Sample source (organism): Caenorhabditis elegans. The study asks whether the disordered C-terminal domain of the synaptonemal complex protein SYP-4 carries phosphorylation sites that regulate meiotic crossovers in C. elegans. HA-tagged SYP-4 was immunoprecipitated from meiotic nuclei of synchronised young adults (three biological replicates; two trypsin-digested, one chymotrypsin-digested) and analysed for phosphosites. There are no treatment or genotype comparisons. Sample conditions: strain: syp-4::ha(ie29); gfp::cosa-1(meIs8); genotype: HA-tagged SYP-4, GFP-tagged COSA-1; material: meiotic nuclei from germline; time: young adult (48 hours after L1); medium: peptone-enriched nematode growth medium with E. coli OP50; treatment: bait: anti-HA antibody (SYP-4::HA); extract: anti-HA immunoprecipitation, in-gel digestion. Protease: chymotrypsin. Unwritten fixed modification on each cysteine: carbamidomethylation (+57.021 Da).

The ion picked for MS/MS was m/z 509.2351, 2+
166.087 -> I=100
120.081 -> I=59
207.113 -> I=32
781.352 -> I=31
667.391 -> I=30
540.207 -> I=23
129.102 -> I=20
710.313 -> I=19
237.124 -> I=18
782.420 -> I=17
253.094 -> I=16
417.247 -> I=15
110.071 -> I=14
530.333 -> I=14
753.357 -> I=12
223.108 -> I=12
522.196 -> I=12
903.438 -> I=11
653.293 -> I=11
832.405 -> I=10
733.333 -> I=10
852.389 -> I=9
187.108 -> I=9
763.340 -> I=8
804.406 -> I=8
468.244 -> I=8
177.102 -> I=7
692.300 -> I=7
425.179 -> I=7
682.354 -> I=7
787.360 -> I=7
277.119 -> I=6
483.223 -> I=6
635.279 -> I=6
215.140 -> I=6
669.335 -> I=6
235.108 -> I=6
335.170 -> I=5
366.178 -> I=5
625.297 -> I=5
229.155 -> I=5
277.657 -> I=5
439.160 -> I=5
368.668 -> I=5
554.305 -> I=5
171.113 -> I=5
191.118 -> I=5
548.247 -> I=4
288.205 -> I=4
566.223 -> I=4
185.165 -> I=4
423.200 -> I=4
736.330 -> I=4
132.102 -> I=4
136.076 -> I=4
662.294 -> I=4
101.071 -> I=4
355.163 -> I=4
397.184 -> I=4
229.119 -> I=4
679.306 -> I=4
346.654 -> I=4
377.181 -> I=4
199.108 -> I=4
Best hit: TGEHDLGAAF - near certain
Formula: C44H64N12O16
Monoisotopic mass: 1016.4563 Da
Species: Caenorhabditis elegans
Observed mass: 1016.456 Da
Peptide ends: one end was not made by the enzyme
Assignments:
166.087 -> I=100 <y1+>
120.081 -> I=59 <F immonium>
207.113 -> I=32 <?>
781.352 -> I=31 <b8+>
667.391 -> I=30 <?>
540.207 -> I=23 <b5+>
129.102 -> I=20 <?>
710.313 -> I=19 <b7+>
237.124 -> I=18 <y2+>
782.420 -> I=17 <?>
253.094 -> I=16 <HD internal>
417.247 -> I=15 <?>
110.071 -> I=14 <H immonium>
530.333 -> I=14 <?>
753.357 -> I=12 <a8+>
223.108 -> I=12 <?>
522.196 -> I=12 <b5-H2O+>
903.438 -> I=11 <?>
653.293 -> I=11 <b6+>
832.405 -> I=10 <?>
733.333 -> I=10 <?>
852.389 -> I=9 <b9+>
187.108 -> I=9 <?>
763.340 -> I=8 <b8-H2O+>
804.406 -> I=8 <?>
468.244 -> I=8 <?>
177.102 -> I=7 <?>
692.300 -> I=7 <b7-H2O+>
425.179 -> I=7 <b4+>
682.354 -> I=7 <?>
787.360 -> I=7 <?>
277.119 -> I=6 <?>
483.223 -> I=6 <?>
635.279 -> I=6 <b6-H2O+>
215.140 -> I=6 <?>
669.335 -> I=6 <?>
235.108 -> I=6 <?>
335.170 -> I=5 <?>
366.178 -> I=5 <HDL internal>
625.297 -> I=5 <a6+>
229.155 -> I=5 <?>
277.657 -> I=5 <?>
439.160 -> I=5 <GEHD internal>
368.668 -> I=5 <?>
554.305 -> I=5 <?>
171.113 -> I=5 <LG internal>
191.118 -> I=5 <?>
548.247 -> I=4 <?>
288.205 -> I=4 <?>
566.223 -> I=4 <?>
185.165 -> I=4 <?>
423.200 -> I=4 <HDLG internal>
736.330 -> I=4 <?>
132.102 -> I=4 <?>
136.076 -> I=4 <?>
662.294 -> I=4 <?>
101.071 -> I=4 <?>
355.163 -> I=4 <?>
397.184 -> I=4 <a4+>
229.119 -> I=4 <DL internal>
679.306 -> I=4 <?>
346.654 -> I=4 <b7-H2O++>
377.181 -> I=4 <?>
199.108 -> I=4 <?>